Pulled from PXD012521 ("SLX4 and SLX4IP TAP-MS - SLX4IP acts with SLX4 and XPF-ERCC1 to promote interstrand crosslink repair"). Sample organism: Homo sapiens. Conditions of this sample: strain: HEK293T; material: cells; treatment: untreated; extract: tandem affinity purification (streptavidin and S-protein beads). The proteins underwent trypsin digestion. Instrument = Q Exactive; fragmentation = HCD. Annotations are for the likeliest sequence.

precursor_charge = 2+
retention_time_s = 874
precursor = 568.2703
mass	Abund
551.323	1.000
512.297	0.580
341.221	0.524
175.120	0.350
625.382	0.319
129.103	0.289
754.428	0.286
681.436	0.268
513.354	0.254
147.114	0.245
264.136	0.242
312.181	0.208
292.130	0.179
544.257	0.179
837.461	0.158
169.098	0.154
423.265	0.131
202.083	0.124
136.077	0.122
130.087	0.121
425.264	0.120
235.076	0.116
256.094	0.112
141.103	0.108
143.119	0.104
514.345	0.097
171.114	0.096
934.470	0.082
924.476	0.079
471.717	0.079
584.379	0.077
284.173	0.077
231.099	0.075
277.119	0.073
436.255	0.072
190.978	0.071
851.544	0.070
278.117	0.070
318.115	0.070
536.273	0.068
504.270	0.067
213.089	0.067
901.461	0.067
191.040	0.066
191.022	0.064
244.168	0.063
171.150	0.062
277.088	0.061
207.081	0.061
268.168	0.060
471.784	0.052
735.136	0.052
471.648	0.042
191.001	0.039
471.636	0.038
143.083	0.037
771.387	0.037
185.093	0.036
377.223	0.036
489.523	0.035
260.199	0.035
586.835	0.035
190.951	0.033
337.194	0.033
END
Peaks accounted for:
m/z 175.12: y1
m/z 207.08: a2
m/z 235.08: b2
m/z 312.18: y2
m/z 318.12: b3-CH4SO
m/z 425.26: y3
m/z 512.30: y4
m/z 536.27: p-CH4SO 2+
m/z 625.38: y5
m/z 754.43: y6
m/z 837.46: y7-CH4SO
m/z 901.46: y7
Best hit: M(ox)SM(ox)EISIHR
Match confidence: near certain, 99%
Modifications: oxidation on M1 and oxidation on M3
Error: +8.7 ppm
Bond coverage: 7 of 8
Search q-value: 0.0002
From protein: Serine/threonine-protein kinase PLK1 (PLK1, P53350)
Position in protein: 98-106
Precursor neutral mass: 1134.526 Da